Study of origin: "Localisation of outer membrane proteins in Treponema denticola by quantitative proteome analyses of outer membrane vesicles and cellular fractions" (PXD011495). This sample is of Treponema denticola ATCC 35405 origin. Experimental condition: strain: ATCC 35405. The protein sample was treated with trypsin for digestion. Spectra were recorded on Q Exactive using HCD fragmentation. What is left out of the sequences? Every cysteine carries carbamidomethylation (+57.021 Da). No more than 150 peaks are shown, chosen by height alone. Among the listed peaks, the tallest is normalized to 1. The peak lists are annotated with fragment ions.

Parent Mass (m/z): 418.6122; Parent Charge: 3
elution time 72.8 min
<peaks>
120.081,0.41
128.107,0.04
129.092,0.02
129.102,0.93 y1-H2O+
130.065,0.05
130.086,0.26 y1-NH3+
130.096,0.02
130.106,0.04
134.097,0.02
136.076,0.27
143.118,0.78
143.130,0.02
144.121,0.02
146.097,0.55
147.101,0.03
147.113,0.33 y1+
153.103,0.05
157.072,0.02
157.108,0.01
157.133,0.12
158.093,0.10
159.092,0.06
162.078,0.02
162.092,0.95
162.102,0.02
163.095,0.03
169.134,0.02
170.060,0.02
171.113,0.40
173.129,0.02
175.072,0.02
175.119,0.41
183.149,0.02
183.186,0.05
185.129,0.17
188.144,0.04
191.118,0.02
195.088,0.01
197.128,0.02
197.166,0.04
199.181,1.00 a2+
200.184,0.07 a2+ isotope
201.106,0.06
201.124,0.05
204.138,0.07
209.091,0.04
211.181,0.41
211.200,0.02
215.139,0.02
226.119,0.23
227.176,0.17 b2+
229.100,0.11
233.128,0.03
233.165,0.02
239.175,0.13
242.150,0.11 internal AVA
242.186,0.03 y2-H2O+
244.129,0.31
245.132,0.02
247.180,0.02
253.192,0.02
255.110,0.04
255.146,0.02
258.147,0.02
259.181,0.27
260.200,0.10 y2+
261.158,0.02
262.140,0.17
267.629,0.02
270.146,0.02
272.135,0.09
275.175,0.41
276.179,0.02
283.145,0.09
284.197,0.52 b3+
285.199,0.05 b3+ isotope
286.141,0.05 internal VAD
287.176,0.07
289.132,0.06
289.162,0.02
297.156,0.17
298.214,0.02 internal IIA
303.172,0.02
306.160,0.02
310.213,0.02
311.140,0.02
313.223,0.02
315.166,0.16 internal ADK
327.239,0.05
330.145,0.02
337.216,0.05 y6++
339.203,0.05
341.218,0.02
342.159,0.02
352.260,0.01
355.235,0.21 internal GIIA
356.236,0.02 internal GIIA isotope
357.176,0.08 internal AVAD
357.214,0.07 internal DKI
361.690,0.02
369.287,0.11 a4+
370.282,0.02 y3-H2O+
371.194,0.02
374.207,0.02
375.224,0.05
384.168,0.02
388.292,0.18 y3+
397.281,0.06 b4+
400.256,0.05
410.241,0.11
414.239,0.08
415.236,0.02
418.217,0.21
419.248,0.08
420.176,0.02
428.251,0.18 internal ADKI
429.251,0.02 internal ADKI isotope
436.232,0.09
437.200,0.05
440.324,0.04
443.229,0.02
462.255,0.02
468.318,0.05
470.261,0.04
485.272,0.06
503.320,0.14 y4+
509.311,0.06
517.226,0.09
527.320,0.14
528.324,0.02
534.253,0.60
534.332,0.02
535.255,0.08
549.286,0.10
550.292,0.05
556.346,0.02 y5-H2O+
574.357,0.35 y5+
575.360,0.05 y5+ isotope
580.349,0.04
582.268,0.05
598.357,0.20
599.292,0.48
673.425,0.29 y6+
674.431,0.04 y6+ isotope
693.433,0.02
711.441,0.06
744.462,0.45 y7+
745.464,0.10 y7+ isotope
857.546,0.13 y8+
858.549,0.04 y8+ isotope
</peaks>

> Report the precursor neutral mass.
Computed: 1252.815 Da. Method: (m/z − 1.00728) × 3.

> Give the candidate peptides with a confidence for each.
LIGIIAVADKIK (almost certain, 99%)

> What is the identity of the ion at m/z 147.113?
m/z 147.113 corresponds to y1+, i.e. the last residue (K), charge 1+.

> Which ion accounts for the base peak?
m/z: 199.181 | Ion: a2+ | Description: the first 2 residues (LI), charge 1+, minus CO

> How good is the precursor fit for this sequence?
The m/z should be 418.6112 in theory, so the error is +2.3 ppm.

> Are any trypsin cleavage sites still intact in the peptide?
The number of missed sites is 1: after K10.